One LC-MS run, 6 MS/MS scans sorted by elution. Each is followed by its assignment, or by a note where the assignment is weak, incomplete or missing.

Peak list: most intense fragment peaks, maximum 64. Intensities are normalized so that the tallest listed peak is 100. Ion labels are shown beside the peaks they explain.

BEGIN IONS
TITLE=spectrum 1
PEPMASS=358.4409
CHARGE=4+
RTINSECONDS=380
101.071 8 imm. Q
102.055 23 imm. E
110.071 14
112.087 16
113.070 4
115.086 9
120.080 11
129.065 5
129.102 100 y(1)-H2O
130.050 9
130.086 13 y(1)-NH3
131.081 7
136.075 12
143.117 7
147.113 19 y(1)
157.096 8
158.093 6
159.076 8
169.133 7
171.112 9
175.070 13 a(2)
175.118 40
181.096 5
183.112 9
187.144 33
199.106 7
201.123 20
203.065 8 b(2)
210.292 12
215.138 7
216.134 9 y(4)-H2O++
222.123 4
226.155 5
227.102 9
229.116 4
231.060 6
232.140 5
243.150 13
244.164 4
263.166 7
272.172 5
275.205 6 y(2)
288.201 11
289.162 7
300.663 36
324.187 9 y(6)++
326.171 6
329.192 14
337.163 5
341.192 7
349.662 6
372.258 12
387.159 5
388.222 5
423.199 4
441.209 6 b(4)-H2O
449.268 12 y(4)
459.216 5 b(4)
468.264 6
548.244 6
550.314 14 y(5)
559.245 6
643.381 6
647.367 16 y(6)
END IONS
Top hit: DSKQPEVPTSSKK, 95%
Error: -4.7 ppm | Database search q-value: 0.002 | Taxon: Mus musculus

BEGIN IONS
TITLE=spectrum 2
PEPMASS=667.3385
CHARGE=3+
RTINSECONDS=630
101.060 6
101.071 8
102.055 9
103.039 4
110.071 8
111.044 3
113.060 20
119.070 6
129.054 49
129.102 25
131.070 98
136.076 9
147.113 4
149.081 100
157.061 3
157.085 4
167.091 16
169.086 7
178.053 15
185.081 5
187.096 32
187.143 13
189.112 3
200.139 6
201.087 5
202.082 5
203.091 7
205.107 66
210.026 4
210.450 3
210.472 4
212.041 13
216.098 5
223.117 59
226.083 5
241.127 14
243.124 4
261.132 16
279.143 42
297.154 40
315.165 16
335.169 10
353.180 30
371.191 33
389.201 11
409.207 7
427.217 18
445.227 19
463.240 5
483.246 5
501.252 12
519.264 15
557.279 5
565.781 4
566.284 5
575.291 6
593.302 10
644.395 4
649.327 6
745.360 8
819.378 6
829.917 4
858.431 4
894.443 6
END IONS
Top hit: no confident match

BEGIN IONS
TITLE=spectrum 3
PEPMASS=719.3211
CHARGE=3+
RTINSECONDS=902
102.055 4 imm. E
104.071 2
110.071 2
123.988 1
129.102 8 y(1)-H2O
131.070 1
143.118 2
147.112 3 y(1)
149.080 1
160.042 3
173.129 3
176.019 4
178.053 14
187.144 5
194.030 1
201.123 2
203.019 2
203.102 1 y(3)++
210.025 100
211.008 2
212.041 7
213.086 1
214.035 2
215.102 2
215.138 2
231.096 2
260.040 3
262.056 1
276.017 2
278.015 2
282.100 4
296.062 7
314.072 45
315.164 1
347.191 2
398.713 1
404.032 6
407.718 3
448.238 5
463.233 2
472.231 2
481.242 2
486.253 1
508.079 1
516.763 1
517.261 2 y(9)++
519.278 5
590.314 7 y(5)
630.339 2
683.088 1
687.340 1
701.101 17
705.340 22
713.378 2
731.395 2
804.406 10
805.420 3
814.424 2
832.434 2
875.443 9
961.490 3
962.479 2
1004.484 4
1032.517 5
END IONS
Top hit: QYEEDETIDEGEKKGEEK, 45%

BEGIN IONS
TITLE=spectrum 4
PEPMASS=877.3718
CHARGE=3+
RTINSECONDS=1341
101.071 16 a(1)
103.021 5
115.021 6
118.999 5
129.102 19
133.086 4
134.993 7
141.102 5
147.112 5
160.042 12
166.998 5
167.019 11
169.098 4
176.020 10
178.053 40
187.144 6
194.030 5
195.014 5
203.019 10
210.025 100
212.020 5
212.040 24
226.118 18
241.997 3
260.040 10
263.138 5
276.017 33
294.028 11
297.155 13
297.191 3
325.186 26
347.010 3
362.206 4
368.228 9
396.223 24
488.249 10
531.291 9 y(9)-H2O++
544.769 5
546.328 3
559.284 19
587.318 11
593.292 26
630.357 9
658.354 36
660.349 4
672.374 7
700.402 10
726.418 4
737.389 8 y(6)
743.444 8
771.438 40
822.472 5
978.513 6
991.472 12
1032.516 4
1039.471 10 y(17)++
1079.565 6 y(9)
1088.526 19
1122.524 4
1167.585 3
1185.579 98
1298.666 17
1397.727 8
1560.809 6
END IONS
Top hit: QYTC(cam)DEC(cam)GEC(cam)FTIQTTFSNLR, 30%; else SKPASSVSTSGDEDSSDSSDSEESPR, 5%
Another sequence also explains some of the peaks.

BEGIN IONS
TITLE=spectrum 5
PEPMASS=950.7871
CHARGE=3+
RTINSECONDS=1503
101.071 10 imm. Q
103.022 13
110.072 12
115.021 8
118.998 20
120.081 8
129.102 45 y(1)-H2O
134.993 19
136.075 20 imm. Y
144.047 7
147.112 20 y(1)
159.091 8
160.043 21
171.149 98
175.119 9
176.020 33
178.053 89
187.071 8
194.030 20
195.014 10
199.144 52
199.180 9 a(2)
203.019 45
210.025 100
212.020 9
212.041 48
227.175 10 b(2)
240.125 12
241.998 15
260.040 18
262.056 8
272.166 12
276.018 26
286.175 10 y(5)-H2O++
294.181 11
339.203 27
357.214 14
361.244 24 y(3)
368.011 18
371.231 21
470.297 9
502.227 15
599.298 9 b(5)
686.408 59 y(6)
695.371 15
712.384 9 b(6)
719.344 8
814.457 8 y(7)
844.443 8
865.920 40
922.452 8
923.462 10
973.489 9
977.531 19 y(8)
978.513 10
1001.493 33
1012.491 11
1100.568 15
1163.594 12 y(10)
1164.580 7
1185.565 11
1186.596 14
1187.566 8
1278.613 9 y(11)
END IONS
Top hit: ILEENITSAEASGEQDGEYQPEVTLK, 90%
Error: -2.1 ppm | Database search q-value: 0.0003 | Taxon: Mus musculus

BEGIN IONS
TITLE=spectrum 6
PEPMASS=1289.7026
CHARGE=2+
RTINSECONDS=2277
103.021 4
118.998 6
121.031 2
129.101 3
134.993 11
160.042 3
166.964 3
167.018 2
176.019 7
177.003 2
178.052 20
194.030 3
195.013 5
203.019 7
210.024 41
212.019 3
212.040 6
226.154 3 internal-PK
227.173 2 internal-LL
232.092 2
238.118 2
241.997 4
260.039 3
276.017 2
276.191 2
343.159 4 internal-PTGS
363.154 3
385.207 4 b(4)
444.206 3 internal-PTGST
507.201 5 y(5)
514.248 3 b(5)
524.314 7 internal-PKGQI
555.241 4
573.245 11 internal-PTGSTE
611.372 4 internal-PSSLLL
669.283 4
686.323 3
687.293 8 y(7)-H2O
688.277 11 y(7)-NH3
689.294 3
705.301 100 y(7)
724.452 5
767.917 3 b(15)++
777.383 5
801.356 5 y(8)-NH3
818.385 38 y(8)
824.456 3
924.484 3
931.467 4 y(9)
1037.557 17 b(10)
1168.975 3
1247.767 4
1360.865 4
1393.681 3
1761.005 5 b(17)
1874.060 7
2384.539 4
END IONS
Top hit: AALEEPKGQIPSSLLLLLPTGSTEN, 90%
Error: +0.2 ppm | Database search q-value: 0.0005 | Taxon: Mus musculus

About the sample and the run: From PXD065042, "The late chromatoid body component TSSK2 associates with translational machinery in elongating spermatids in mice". Material from Mus musculus was analysed. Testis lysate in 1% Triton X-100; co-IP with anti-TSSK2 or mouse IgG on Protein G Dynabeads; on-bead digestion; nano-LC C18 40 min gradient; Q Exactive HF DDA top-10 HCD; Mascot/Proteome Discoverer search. Recorded for this sample: strain: C57BL/6; material: testis lysate; treatment: anti-TSSK2 immunoprecipitation; extract: co-immunoprecipitation on Protein G beads. Protease used: trypsin. Acquired on Q Exactive HF with HCD.